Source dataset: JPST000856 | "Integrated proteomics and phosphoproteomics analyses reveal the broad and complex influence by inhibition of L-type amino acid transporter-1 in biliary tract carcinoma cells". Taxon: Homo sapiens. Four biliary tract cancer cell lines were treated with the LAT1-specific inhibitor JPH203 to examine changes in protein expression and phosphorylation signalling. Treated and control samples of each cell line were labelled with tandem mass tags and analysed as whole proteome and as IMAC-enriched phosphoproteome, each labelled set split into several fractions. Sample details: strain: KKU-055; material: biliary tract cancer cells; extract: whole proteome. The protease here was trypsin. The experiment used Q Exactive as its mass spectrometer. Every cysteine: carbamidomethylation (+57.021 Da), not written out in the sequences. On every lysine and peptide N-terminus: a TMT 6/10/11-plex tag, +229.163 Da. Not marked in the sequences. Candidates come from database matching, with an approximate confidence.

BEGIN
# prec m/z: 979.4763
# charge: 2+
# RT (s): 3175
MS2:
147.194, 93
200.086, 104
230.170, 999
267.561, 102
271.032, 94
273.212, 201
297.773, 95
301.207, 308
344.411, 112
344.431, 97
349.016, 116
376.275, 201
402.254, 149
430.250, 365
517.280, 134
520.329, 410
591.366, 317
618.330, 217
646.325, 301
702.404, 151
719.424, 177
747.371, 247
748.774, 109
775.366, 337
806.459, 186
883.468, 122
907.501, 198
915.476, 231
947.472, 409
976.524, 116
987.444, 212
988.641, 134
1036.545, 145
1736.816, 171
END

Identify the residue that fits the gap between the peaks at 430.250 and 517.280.
A difference of 87.030 is observed; it matches serine (S), residue mass 87.032.

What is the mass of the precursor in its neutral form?
Mass (neutral) 1956.938 Da, computed as (m/z − 1.00728) × 2.

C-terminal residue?
Lysine [K].

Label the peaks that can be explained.
230.170  cleaved tag
520.329  y3
947.472  precursor-CH4SO^2+
430.250  b2
775.366  b5
591.366  y4
301.207  b1
646.325  b4
747.371  a5
618.330  a4
987.444  b7-CH4SO
273.212  a1
376.275  y1
907.501  y7
806.459  y6
719.424  y5
702.404  y5-NH3
402.254  a2
1036.545  y8
517.280  b3

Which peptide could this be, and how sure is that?
- AESEEM(+15.99)ETSQAGSK, high

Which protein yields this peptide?
Heat shock 70 kDa protein 4 (HSPA4, P34932), residues 544 to 557.

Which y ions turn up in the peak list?
y1, y3, y4, y5, y6, y7 and y8.